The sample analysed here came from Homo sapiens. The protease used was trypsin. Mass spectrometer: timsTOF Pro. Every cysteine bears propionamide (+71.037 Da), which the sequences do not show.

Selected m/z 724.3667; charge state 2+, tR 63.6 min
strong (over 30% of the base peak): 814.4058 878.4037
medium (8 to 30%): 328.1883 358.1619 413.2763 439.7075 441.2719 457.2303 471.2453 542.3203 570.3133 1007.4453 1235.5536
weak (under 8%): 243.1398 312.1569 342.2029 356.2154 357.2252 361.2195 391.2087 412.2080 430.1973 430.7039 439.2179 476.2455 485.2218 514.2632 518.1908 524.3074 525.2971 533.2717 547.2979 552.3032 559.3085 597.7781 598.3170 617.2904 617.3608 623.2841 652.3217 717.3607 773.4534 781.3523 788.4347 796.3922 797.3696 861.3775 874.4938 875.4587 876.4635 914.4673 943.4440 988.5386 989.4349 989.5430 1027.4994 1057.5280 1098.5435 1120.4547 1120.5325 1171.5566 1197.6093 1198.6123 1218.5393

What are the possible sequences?
LVDLEPGTM(ox)DSVR 98%

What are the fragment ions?
328.1883 -> b3; 358.1619 -> int(DLE); 361.2195 -> y3; 413.2763 -> a4; 430.7039 -> y8-H2O++; 439.7075 -> y8++; 441.2719 -> b4; 457.2303 -> int(VDLE); 476.2455 -> y4; 518.1908 -> int(PGTM(ox)D); 542.3203 -> a5; 552.3032 -> b5-H2O; 570.3133 -> b5; 623.2841 -> y5; 781.3523 -> y7; 814.4058 -> y8-CH4SO; 861.3775 -> y8-NH3; 878.4037 -> y8; 943.4440 -> y9-CH4SO; 989.4349 -> y9-H2O; 1007.4453 -> y9; 1120.5325 -> y10; 1171.5566 -> y11-CH4SO; 1218.5393 -> y11-NH3; 1235.5536 -> y11

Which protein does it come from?
Tubulin beta-3 chain (TUBB3, Q13509), residues 65 to 77; number of other genes with the same peptide: 7.

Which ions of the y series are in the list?
y3, y4, y5, y7, y8, y9, y10 and y11.

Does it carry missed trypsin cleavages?
There are none.

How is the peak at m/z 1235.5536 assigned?
m/z 1235.5536 represents y11, namely the last 11 residues (DLEPGTMDSVR), charge 1+.